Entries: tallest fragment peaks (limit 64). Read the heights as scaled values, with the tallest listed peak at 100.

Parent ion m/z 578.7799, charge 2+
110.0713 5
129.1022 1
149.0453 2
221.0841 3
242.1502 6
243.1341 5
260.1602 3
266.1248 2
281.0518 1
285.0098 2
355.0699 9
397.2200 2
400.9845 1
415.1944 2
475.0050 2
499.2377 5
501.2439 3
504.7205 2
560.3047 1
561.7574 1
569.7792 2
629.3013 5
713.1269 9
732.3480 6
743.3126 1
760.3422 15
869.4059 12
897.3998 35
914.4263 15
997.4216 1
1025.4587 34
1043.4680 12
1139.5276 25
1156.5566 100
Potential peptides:
  RTNEQMHQL - secure
Modifications: none
Formula: C46H77N17O16S
Precursor mass error: -0.2 ppm
Intensity explained: 72%
Bonds covered: 5 of 8
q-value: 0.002
Neutral mass: 1155.545 Da
Identified fragments:
110.0713 → Imm-H
242.1502 → y2-H2O
243.1341 → y2-NH3
260.1602 → y2
397.2200 → y3
501.2439 → b4
504.7205 → b8-NH3++
569.7792 → prec-H2O++
629.3013 → b5
732.3480 → a6
743.3126 → b6-NH3
760.3422 → b6
869.4059 → a7
897.3998 → b7
1025.4587 → b8
1156.5566 → prec

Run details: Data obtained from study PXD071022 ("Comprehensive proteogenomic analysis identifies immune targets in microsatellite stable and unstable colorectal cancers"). This one is from Homo sapiens. Sample details: material: primary tumor tissue (colon); clinical group: gastrointestinal stromal tumor; extract: HLA class I peptides (W6/32 immunoprecipitation). Digestion protocol: none (no protease). Note that the instrument was Orbitrap Ascend.